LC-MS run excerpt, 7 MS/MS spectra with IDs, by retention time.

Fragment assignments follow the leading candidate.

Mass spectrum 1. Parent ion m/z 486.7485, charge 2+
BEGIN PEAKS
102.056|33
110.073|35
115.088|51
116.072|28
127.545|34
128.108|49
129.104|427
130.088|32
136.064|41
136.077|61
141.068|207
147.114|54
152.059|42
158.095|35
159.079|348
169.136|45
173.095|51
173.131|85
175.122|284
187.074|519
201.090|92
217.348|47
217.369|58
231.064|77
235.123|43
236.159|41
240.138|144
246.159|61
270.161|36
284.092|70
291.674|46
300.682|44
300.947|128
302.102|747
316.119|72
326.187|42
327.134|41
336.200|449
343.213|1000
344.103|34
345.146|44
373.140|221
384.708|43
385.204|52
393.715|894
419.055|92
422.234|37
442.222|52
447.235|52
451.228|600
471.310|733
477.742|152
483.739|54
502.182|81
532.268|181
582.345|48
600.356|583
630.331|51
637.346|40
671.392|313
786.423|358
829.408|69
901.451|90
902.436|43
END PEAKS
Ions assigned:
ion	m/z
immonium E	102.056
y(1)-NH3	158.095
a(2)	159.079
int AE-CO	173.095
y(1)	175.122
b(2)	187.074
int AE	201.090
int DD	231.064
y(4)++	236.159
y(2)	246.159
b(3)-H2O	284.092
y(5)-H2O++	291.674
y(5)++	300.682
b(3)	302.102
int DAE	316.119
y(3)-NH3	326.187
y(6)++	336.200
y(3)	343.213
a(4)	345.146
b(4)	373.140
y(7)-H2O++	384.708
y(7)-NH3++	385.204
y(7)++	393.715
y(8)-H2O++	442.222
y(8)++	451.228
y(4)	471.310
parent-H2O++	477.742
b(5)	502.182
y(5)-H2O	582.345
y(5)	600.356
y(6)	671.392
y(7)	786.423
y(8)	901.451
Sequence: ADDAEKPAR - 0.99
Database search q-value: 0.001
Source protein: Arginine--tRNA ligase (argS, A0AAW8RDA5)
Position in protein: 529-537
Specificity: one end was not made by the enzyme

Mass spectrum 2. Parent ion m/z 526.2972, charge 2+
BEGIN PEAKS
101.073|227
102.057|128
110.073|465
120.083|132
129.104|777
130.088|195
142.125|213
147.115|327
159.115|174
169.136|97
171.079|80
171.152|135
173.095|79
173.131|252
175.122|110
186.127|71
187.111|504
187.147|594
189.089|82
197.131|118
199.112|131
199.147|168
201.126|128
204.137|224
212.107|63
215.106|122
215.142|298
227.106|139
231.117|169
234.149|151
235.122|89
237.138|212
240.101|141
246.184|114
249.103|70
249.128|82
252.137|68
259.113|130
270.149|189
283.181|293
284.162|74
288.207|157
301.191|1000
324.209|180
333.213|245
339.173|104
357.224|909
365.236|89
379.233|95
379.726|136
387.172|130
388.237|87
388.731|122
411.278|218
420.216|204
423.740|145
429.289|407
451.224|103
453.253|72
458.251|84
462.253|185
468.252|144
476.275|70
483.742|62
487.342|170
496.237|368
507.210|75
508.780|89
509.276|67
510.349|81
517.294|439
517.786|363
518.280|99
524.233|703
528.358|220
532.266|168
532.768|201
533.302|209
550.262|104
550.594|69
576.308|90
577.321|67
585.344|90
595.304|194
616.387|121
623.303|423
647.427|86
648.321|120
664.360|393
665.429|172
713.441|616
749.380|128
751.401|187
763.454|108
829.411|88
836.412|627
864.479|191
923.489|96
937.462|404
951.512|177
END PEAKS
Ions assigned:
ion	m/z
immonium E	102.057
y(1)-H2O	129.104
y(1)-NH3	130.088
y(1)	147.115
a(2)	159.115
b(2)	187.111
y(2)	246.184
b(3)-H2O	270.149
y(8)-H2O++	423.740
y(4)	476.275
y(5)	577.321
y(6)	664.360
y(8)	864.479
y(9)	951.512
Sequence: VSTVSTTEVK picked at isotope +1 - 0.90
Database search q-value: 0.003

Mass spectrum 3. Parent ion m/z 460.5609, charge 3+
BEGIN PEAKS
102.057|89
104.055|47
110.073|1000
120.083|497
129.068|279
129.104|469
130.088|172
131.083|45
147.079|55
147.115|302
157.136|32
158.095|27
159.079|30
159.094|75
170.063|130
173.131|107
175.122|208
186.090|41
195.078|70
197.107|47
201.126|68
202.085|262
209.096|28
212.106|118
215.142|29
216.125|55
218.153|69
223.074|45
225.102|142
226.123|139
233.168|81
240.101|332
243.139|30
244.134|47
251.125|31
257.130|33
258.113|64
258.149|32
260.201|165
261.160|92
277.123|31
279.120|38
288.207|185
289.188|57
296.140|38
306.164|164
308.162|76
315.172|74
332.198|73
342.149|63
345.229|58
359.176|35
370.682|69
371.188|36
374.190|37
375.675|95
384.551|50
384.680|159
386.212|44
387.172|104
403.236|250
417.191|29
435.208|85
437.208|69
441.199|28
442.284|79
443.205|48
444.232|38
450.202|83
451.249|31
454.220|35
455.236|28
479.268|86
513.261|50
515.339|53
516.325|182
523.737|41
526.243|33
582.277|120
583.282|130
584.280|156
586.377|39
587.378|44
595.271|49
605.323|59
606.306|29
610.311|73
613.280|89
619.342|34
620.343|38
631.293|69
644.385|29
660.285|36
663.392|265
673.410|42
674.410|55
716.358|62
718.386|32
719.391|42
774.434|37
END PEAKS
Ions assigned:
ion	m/z
immonium M	104.055
immonium H	110.073
immonium F	120.083
y(1)-H2O	129.104
y(1)-NH3	130.088
y(2)++	131.083
y(1)	147.115
a(2)	197.107
b(2)	225.102
y(2)-NH3	244.134
y(2)	261.160
b(3)	296.140
y(3)-NH3	315.172
y(3)	332.198
y(6)++	374.190
b(7)-H2O++	375.675
b(7)++	384.680
b(8)-H2O++	441.199
b(8)++	450.202
parent-NH3+++	454.220
y(4)	479.268
b(9)++	523.737
b(5)-H2O	526.243
y(5)	610.311
b(6)-H2O	613.280
b(6)	631.293
Sequence: HSAFTSHMFANK picked at isotope +2 - 0.99
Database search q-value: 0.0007
Source protein: Large ribosomal subunit protein bL35 (rpmI, A0A2R7ZZ79)
Position in protein: 25-36

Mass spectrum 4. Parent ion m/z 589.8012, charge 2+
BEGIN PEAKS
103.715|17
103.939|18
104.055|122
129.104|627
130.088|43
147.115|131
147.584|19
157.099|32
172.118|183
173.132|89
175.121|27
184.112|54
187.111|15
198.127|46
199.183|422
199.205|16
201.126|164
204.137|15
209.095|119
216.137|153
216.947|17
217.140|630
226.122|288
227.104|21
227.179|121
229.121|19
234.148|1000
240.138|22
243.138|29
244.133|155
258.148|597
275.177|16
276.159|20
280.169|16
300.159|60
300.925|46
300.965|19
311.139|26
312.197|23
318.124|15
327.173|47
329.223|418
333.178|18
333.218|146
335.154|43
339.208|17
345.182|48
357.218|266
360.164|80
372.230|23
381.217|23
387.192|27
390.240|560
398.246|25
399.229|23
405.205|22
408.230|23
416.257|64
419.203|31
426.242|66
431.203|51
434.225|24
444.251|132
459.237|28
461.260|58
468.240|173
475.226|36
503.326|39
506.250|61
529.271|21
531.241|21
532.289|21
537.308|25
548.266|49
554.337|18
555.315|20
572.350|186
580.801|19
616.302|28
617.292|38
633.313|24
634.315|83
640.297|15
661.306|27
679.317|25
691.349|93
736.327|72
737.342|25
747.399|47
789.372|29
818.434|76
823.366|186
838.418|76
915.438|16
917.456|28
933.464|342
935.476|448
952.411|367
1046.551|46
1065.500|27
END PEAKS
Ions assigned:
ion	m/z
immonium M	104.055
y(1)-H2O	129.104
y(1)-NH3	130.088
y(1)	147.115
a(2)	217.140
y(2)-H2O	258.148
y(2)	276.159
int IDA	300.159
b(3)	360.164
y(3)-H2O	387.192
y(3)	405.205
b(4)	431.203
y(4)	506.250
y(5)-H2O	616.302
y(5)-NH3	617.292
y(5)	634.315
y(6)	747.399
y(7)	818.434
y(8)	933.464
y(9)	1046.551
Sequence: MIDAIQTEEK picked at isotope +1 - 0.99
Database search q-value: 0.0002
Source protein: Polyribonucleotide nucleotidyltransferase (pnp, A0A7Z8CYB3)
Position in protein: 253-262

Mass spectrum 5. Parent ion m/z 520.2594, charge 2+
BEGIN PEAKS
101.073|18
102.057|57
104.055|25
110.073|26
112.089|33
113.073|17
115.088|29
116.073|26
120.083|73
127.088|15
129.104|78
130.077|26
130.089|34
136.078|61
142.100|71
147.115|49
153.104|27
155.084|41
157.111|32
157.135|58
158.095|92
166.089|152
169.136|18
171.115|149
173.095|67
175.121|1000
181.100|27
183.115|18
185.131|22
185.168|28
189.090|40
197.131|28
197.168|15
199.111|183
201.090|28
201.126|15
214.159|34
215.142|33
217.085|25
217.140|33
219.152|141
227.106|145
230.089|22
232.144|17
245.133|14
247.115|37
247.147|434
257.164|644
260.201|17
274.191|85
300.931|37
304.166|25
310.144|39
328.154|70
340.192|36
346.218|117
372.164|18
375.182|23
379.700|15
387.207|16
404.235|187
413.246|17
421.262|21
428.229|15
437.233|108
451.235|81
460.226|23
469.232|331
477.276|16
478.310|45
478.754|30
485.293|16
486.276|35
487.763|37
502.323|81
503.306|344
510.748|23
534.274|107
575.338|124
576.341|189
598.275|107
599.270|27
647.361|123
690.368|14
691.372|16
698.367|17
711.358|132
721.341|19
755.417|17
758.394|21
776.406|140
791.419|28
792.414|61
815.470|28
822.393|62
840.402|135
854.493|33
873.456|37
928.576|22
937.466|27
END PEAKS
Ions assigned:
ion	m/z
immonium E	102.057
immonium M	104.055
immonium R-NH3	112.089
immonium F	120.083
y(1)-H2O	157.111
y(1)-NH3	158.095
a(2)	171.115
y(1)	175.121
b(2)-H2O	181.100
b(2)	199.111
y(2)	304.166
b(3)-H2O	310.144
b(3)	328.154
int PEI	340.192
y(7)-CH4SO++	437.233
y(3)	451.235
y(7)-H2O++	460.226
y(7)++	469.232
parent-H2O++	510.748
y(4)-CH4SO	534.274
y(4)	598.275
y(5)-CH4SO	647.361
y(5)	711.358
y(6)-CH4SO	776.406
y(6)-H2O	822.393
y(6)	840.402
y(7)-CH4SO	873.456
y(7)	937.466
Sequence: TPEIM(ox)FER picked at isotope +1 - 0.99
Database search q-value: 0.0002
Source protein: Ribosome-binding factor A (rbfA, A0A2R8A0H9)
Position in protein: 88-95

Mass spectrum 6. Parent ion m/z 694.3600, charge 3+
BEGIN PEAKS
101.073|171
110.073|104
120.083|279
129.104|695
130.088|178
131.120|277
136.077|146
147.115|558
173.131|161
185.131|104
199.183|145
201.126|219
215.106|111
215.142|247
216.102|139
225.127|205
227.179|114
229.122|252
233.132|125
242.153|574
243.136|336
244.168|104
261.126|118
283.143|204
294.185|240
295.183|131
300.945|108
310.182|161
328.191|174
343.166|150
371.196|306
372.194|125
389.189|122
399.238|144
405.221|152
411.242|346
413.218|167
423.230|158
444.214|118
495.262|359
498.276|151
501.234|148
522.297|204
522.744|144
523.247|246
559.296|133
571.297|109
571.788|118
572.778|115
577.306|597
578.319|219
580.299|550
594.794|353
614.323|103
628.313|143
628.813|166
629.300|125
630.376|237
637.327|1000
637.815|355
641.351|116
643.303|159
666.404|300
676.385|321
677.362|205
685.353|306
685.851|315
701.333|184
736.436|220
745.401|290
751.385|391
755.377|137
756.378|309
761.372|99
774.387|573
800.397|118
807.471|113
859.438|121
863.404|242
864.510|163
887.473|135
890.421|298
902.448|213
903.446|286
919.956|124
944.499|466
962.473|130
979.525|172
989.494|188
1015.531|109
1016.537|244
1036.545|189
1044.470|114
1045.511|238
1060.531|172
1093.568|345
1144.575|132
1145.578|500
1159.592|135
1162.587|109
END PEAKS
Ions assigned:
ion	m/z
immonium Q	101.073
immonium F	120.083
y(1)-H2O	129.104
y(1)-NH3	130.088
y(1)	147.115
y(2)	294.185
b(3)	405.221
y(3)	423.230
y(4)	522.297
b(5)-H2O	559.296
b(5)	577.306
y(6)	736.436
b(7)	745.401
y(7)	807.471
b(8)	859.438
y(9)	979.525
y(10)	1036.545
y(11)	1093.568
Sequence: KFETAPANQGGN(deam)GATIVEFK picked at isotope +1 - 0.90
Source protein: Endonuclease MutS2 (mutS2, A0AAW8RDT4)
Position in protein: 769-788

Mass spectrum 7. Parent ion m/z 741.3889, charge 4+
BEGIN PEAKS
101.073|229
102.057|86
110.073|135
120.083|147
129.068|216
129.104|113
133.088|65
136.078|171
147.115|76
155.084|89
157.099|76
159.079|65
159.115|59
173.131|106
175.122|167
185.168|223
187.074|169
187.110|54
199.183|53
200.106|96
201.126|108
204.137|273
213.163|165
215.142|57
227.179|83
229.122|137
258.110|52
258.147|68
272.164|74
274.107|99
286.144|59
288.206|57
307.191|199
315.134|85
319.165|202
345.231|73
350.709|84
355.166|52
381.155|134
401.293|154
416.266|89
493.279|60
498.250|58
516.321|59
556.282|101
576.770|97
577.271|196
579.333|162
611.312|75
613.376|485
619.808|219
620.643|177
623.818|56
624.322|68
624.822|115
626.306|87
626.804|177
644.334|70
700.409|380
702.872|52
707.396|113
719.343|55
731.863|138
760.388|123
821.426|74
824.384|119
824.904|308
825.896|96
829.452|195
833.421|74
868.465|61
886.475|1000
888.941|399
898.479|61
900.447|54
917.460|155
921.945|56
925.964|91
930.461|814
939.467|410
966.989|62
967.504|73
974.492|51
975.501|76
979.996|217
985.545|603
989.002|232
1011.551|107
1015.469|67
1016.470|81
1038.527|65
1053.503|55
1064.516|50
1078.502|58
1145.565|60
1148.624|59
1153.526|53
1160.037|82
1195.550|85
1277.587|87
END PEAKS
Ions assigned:
ion	m/z
immonium Q	101.073
immonium E	102.057
immonium H	110.073
int VG-CO	129.104
int VG	157.099
int AD-CO	159.079
int TV-CO	173.131
y(1)	175.122
a(2)	185.168
int AD	187.074
int IL-CO	199.183
int TV	201.126
b(2)	213.163
int IL	227.179
int VE	229.122
int EQ	258.110
int GES	274.107
int VAD	286.144
y(2)	288.206
y(5)++	307.191
y(6)++	350.709
y(3)	401.293
y(9)++	493.279
y(4)	516.321
y(5)	613.376
y(6)	700.409
b(12)++	702.872
b(13)++	760.388
b(14)++	824.904
y(7)	829.452
y(8)-H2O	868.465
y(8)	886.475
b(15)++	888.941
b(8)	898.479
b(16)-H2O++	930.461
b(16)++	939.467
y(17)-H2O++	966.989
b(17)-H2O++	979.996
y(9)	985.545
b(17)++	989.002
b(18)++	1038.527
b(10)	1148.624
Sequence: LVADDRVEIHQQDEQTVVGESPDILR picked at isotope +1 - 0.99
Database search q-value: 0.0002

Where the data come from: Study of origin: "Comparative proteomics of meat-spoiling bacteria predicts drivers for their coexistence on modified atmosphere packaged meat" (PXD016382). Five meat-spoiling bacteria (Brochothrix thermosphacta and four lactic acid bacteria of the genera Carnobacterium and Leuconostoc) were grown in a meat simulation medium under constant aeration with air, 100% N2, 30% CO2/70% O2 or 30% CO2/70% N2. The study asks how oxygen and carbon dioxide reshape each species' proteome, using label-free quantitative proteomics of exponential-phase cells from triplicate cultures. The sample: material: bacterial cells; medium: meat simulation medium; time: exponential growth phase. enzyme=trypsin. Instrument and fragmentation method: Q Exactive HF-X, HCD.